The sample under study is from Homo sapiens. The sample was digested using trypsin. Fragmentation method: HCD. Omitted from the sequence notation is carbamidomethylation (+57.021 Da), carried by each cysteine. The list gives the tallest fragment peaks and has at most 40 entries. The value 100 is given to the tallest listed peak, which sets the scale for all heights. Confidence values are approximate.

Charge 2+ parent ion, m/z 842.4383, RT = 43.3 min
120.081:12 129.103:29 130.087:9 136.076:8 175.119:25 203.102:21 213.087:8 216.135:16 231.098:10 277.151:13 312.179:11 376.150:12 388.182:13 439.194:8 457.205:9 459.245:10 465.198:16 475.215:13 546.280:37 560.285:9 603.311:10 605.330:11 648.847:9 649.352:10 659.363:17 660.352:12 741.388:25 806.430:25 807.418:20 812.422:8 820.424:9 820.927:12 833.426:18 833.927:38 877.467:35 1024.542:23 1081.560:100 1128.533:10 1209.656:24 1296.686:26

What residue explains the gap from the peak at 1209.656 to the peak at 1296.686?
The step is 87.030; serine (S) has residue mass 87.032 and matches it.

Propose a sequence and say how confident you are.
#1 TTGQSKGFAFISFHR (almost certain, 99%)

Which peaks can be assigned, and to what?
120.08 [imm F]; 175.12 [y1]; 203.10 [b2]; 216.14 [SK internal]; 312.18 [y2]; 388.18 [b4]; 457.21 [b5-H2O]; 459.25 [y3]; 475.22 [b5]; 546.28 [y4]; 603.31 [b6]; 605.33 [y10++]; 648.85 [y11++]; 649.35 [y11++ isotope]; 659.36 [y5]; 741.39 [y13++]; 806.43 [y6]; 833.43 [parent-H2O++]; 833.93 [parent-NH3++]; 877.47 [y7]; 1024.54 [y8]; 1081.56 [y9]; 1209.66 [y10]; 1296.69 [y11]

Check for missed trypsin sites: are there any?
1 found, after K6.

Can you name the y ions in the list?
y1, y2, y3, y4, y5, y6, y7, y8, y9, y10, y11 and y13.

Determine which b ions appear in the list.
b2, b4, b5 and b6.

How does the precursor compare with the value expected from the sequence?
The expected m/z is 842.4337, making the error +5.4 ppm.